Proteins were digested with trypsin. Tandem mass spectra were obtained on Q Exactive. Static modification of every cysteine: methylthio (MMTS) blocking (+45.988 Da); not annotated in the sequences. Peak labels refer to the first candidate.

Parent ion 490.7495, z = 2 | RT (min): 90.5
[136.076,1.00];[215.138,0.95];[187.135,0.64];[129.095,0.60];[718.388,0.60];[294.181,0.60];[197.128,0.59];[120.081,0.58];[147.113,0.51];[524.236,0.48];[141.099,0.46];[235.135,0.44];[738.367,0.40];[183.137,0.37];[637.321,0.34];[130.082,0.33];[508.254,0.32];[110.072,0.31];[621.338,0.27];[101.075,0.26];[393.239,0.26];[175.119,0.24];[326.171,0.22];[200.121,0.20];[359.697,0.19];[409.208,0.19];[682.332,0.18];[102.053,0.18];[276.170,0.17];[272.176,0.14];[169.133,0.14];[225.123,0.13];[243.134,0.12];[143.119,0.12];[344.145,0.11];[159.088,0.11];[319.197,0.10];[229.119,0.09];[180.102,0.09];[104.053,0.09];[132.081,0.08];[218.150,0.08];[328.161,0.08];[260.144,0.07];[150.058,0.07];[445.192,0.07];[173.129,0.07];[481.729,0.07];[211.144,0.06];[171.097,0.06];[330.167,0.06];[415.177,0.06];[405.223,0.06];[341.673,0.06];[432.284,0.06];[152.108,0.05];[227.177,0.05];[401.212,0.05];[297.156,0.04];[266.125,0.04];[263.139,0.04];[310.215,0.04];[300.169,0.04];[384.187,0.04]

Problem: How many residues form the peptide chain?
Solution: A total of 8 residues.

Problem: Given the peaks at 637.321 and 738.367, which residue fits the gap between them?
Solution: For a gap of 101.046, the match is threonine (T), with residue mass 101.048.

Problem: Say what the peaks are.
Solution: a2 215.138; y2 294.181; imm. F 120.081; y1 147.113; y4 524.236; y6 738.367; y5 637.321; b3-H2O 326.171; y3 409.208; a1 102.053; y2-H2O 276.170; b2-H2O 225.123; b2 243.134; int(LDD) 344.145; int(TLDD) 445.192; int(TLD) 330.167

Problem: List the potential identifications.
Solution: ELTLDDFK
Chance of being right: 99%
Not ruled out: -

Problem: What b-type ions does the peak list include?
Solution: b2.

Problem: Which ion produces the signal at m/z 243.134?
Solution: m/z 243.134 corresponds to b2, i.e. the first 2 residues (EL), charge 1+.

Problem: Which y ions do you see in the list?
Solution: y1, y2, y3, y4, y5 and y6.

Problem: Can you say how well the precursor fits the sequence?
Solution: -1.8 ppm, based on a calculated m/z of 490.7504.